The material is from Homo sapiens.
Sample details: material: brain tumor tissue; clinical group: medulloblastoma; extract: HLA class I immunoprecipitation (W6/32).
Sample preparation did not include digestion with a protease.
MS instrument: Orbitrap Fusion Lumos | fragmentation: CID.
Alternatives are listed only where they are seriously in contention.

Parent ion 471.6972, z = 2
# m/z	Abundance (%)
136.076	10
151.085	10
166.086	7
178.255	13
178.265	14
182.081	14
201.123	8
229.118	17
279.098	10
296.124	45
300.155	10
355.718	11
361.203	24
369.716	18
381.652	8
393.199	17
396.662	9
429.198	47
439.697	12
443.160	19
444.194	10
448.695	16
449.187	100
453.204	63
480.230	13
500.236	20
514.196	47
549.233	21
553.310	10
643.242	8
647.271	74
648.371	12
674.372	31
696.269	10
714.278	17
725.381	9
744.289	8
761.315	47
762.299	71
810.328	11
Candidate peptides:
1. VEAEAM[+15.9949]NY, 0.99
Mods: oxidation on M6
Precursor mass error: -0.2 ppm
Intensity explained: 46%
Bonds covered: 6 of 7
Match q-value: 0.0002
Source protein: Nucleophosmin (NPM1, P06748)
Location: 60-67
Protein's organism: Homo sapiens
Residues the ladder does not order: V1-E2
Peak labels: 182.081 = y1 | 296.124 = y2 | 443.160 = y3 | 514.196 = y4 | 643.242 = y5 | 714.278 = y6 | 229.118 = b2 | 300.155 = b3 | 429.198 = b4 | 500.236 = b5 | 647.271 = b6 | 761.315 = b7 | 279.098 = y2-17 | 696.269 = y6-18 | 744.289 = b7-17 | 201.123 = a2 | 439.697 = prec-64(2+) | 136.076 = immonium Y